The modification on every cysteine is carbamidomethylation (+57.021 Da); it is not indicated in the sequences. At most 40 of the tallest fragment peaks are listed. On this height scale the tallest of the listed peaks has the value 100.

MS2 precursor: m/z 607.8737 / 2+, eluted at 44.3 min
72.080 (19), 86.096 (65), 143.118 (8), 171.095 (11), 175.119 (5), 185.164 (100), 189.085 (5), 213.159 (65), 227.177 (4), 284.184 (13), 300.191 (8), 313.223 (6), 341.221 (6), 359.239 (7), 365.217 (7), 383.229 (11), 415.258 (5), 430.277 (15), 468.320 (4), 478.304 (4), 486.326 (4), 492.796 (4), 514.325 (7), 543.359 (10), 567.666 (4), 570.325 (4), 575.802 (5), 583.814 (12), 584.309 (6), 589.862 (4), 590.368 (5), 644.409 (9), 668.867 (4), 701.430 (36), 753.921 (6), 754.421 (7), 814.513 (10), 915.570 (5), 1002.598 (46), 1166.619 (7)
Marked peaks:
  72.080 imm V
  86.096 imm L/I
  175.119 y1
  185.164 a2
  189.085 internal ST
  213.159 b2
  300.191 b3
  359.239 y3
  383.229 b4-18
  430.277 y4
  486.326 a5
  492.796 y10-18^2+
  514.325 b5
  543.359 y5
  644.409 y6
  701.430 y7
  814.513 y8
  915.570 y9
  1002.598 y10
Peptide: LVSTLGTLAAIR (confidence 0.99)
Modified residues: none
Chemical formula: C54H99N15O16
Bond coverage: 9 of 11

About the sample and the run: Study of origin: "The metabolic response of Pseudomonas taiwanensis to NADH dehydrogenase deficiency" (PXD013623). The origin of the sample is Pseudomonas taiwanensis. Recorded for this sample: strain: VLB120; material: cells. The proteins underwent trypsin digestion. Run on 6550 iFunnel Q-TOF LC/MS.